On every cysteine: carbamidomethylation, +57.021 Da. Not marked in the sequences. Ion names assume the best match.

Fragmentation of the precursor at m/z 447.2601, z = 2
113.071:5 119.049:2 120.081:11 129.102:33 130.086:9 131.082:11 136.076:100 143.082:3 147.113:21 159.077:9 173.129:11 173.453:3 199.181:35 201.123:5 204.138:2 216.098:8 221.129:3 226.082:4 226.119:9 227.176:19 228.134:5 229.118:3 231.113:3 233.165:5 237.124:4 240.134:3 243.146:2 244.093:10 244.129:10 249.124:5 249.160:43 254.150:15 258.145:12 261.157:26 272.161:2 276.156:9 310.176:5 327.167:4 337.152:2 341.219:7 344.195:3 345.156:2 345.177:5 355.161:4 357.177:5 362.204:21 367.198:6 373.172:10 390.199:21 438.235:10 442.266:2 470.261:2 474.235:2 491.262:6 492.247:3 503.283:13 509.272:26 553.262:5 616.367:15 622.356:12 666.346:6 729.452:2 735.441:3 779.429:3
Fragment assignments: 129.10 -> y1-H2O | 261.16 -> y2 | 509.27 -> y4 | 362.20 -> y3 | 147.11 -> y1 | 254.15 -> b3-H2O | 622.36 -> y5 | 131.08 -> a2 | 120.08 -> immonium F | 244.13 -> y2-NH3 | 130.09 -> y1-NH3 | 159.08 -> b2 | 491.26 -> y4-H2O | 345.18 -> y3-NH3 | 344.20 -> y3-H2O | 492.25 -> y4-NH3 | 735.44 -> y6 | 272.16 -> b3 | 243.15 -> y2-H2O
ID: ASLIFTNK
Reliability: 99%
Mods: none; Intensity explained: 34%

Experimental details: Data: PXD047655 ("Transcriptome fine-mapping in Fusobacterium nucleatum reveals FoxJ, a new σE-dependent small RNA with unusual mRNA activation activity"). The sample derives from Fusobacterium nucleatum subsp. nucleatum ATCC 23726. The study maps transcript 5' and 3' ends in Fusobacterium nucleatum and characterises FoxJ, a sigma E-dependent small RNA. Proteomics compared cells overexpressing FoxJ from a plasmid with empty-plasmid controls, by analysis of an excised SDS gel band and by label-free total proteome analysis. Cleavage enzyme: trypsin. Instrument: Orbitrap Fusion, HCD.